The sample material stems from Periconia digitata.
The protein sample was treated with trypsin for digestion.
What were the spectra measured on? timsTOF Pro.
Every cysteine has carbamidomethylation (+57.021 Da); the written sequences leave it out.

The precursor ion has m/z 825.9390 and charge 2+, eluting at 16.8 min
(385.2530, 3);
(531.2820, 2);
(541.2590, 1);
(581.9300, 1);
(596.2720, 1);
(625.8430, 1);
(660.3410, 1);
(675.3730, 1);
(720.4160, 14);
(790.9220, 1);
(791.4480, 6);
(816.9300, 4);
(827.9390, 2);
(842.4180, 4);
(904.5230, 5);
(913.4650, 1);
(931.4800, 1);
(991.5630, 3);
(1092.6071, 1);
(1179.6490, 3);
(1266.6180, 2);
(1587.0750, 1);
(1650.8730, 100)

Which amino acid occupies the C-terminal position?
Residue: arginine (R).

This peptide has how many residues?
Its length is 16 residues.

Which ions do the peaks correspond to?
385.2530 → y3+ +PIR
720.4160 → y6+ +PTH
791.4480 → y7+ +A
904.5230 → y8+ +L
991.5630 → y9+ +S
1092.6071 → y10+ +T
1179.6490 → y11+ +S
625.8430 → y12++ +A
675.3730 → y13++ +V
931.4800 → b10+
1266.6180 → b13+ +PTH
541.2590 → b6-H2O+
842.4180 → b9-H2O+
913.4650 → b10-H2O+
816.9300 → prec-H2O++
1650.8730 → prec+

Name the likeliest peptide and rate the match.
ATEVASTSLAPTHPIR
How sure: almost certain, 99%

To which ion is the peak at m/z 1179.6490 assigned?
The m/z 1179.6490 peak is y11+, meaning the last 11 residues (STSLAPTHPIR), charge 1+.